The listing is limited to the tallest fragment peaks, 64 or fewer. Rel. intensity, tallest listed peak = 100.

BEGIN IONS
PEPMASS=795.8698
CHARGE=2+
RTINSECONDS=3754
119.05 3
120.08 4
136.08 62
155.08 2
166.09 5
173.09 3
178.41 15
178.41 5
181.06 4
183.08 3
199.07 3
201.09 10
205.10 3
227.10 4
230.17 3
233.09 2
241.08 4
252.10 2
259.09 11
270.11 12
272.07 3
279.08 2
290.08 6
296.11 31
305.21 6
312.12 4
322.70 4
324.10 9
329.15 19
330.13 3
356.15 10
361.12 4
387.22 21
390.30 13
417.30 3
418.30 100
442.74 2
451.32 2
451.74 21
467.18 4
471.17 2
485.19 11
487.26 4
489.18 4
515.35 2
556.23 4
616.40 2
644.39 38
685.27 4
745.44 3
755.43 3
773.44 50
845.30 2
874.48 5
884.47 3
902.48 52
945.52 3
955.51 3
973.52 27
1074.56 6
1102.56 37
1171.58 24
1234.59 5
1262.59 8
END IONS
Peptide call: (+304.21)-LPEEEAEC(+57.02)YF
Probability correct: 99%
Mods: a TMTpro tag on the N-terminus and carbamidomethylation on C8; Molecular formula: C65[13C]7H104N12[15N]2O24S; Monoisotopic mass: 1589.7244 Da; Precursor mass error: +0.4 ppm; Share of listed intensity explained: 81%; Cleavages seen: 9 of 9; Protein's organism: Homo sapiens; Termini: one end was not made by the enzyme; Stretches of unproven order: none
Fragment assignments: 120.08 imm F, 136.08 imm Y, 166.09 y1, 173.09 int EA-28, 183.08 int EA-18, 201.09 int EA, 227.10 int PE, 241.08 int EE-18, 259.09 int EE, 272.07 int EC(+57.02)-18, 290.08 int EC(+57.02), 296.11 int C(+57.02)Y-28, 305.21 tag ion, 312.12 int EEA-18, 324.10 int C(+57.02)Y, 329.15 y2, 330.13 int EEA, 356.15 int PEE, 361.12 int AEC(+57.02), 390.30 a1, 418.30 b1, 471.17 y3-18, 485.19 int PEEE, 489.18 y3, 515.35 b2, 556.23 int PEEEA, 616.40 a3, 644.39 b3, 685.27 int PEEEAE, 745.44 a4, 755.43 b4-18, 773.44 b4, 874.48 a5, 884.47 b5-18, 902.48 b5, 945.52 a6, 955.51 b6-18, 973.52 b6, 1074.56 a7, 1102.56 b7, 1234.59 a8, 1262.59 b8

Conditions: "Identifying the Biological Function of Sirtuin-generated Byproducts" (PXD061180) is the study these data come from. Derived from Homo sapiens. Recorded for this sample: strain: HCT116; material: cell lysate; extract: soluble fraction after 48-58 °C heat gradient; multiplexed treatments: water control, O-acetyl-ADP-ribose, ADP-ribose, nicotinamide, NAD, AMP (1 mM each). The proteins had been digested by trypsin. Spectra were recorded on Orbitrap Fusion Lumos using HCD fragmentation.